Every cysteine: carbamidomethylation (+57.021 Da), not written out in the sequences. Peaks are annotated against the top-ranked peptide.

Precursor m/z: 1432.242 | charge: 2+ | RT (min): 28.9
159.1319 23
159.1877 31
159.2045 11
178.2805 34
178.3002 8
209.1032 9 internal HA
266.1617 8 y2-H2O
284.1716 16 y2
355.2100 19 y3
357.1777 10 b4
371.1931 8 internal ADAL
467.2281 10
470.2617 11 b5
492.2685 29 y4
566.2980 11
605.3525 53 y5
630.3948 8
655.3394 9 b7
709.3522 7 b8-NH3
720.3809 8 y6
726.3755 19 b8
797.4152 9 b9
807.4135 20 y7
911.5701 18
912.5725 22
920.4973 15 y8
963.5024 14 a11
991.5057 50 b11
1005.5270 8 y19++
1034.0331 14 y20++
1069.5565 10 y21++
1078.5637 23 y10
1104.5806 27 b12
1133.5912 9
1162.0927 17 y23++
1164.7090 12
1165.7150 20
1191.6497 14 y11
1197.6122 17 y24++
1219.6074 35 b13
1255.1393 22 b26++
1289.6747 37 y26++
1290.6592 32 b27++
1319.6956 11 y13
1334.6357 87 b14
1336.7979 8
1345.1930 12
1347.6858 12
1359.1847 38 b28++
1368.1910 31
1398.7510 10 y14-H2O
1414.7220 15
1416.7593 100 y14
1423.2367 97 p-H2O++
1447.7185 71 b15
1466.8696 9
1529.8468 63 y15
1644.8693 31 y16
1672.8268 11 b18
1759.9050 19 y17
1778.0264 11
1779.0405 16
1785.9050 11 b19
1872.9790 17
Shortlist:
- VADALANAAGHLDDLPGALSALSDLHAHK, probability 99%
Monoisotopic mass: 2862.4624 Da; Share of listed intensity explained: 76%; Bond coverage: 24 of 28; Precursor neutral mass: 2862.469 Da; Stretches of unproven order: V1-D3, G17-A18, S20-A21

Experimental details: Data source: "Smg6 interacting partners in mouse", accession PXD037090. In terms of species, the sample is from Mus musculus. Experimental condition: material: chromatoid body from testis; genotype: Smg6 germ-cell conditional knockout (Ngn3-Cre); extract: DDX4 immunoprecipitation (chromatoid body isolation). Protease used: trypsin. Fragmentation: HCD; instrument: LTQ Orbitrap Elite.